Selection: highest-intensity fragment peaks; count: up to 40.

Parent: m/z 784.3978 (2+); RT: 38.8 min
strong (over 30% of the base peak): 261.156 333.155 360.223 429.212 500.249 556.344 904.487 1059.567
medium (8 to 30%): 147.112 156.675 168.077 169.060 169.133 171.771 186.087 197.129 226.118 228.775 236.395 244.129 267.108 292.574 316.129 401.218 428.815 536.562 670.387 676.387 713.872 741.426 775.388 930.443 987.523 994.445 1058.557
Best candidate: QGFLAM[Oxidation]YANPVVNK [0.99]
Modified residues: oxidation on M6 | Chemical formula: C71H110N18O20S | Mass error: -3.4 ppm | Backbone bonds with an ion: 9 of 13 | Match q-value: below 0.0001 | Protein's organism: Flavobacterium johnsoniae | Order not shown by the fragments: Q1-G2, L4-M6, P10-V11
Peak identities: {"147.112": "y1", "168.077": "b2-H2O", "169.060": "b2-NH3", "169.133": "internal PV-CO", "186.087": "b2", "197.129": "internal PV", "244.129": "y2-NH3", "261.156": "y2", "316.129": "b3-NH3", "333.155": "b3", "360.223": "y3", "429.212": "b4-NH3", "500.249": "b5-NH3", "556.344": "y5", "670.387": "y6", "741.426": "y7", "775.388": "parent-H2O(2+)", "904.487": "y8", "987.523": "y9-CH4SO", "994.445": "b9-H2O", "1058.557": "y10-CH4SO", "1059.567": "y10-CH4SO iso1"}

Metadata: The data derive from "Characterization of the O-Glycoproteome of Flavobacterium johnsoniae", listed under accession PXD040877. The sample comes from Flavobacterium johnsoniae UW101. Recorded for this sample: strain: UW101; extract: SDS-PAGE gel bands, trypsin digest. Proteolysis: trypsin. Source instrument: Orbitrap Fusion Lumos.